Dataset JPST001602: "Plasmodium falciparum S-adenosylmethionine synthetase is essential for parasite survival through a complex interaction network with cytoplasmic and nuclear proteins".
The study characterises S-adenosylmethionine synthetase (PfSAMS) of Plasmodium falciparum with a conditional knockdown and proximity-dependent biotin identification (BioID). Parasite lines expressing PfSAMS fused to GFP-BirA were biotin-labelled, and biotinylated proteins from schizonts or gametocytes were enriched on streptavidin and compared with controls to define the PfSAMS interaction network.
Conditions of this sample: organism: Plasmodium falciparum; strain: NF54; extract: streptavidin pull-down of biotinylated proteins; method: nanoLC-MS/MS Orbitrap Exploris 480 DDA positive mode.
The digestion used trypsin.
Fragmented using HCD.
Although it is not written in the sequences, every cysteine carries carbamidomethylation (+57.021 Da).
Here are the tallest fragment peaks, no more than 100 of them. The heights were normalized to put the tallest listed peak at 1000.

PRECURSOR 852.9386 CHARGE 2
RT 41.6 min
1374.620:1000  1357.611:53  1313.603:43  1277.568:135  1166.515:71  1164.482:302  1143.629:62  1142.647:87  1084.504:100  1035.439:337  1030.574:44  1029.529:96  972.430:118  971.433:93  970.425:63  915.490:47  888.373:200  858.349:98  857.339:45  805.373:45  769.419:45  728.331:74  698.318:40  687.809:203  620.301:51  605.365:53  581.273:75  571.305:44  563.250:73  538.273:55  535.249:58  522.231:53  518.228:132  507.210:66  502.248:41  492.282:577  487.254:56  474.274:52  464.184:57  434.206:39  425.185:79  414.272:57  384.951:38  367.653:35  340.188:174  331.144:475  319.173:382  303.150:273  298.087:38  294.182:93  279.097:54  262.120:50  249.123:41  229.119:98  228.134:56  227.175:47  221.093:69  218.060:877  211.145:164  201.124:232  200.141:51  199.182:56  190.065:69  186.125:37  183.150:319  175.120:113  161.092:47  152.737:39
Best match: YGENVINFYIPTFK
Posterior probability: 90%
PTMs: none
Precursor error: +4.0 ppm
Explained intensity: 13%
Observed mass: 1703.863 Da
Peak labels:
492.282  y4
1029.529  y8
294.182  y2
563.250  b5
221.093  b2
535.249  a5
464.184  b4
605.365  y5
474.274  y4-H2O
915.490  y7
Probably mixed in: CGIPLEFCFFDGSR (2+, m/z 852.88): y1 175.120, b2 218.060, y3 319.173, b3 331.144, y5 581.273, y7 888.373, y8 1035.439, y9 1164.482, y10 1277.568, y11 1374.620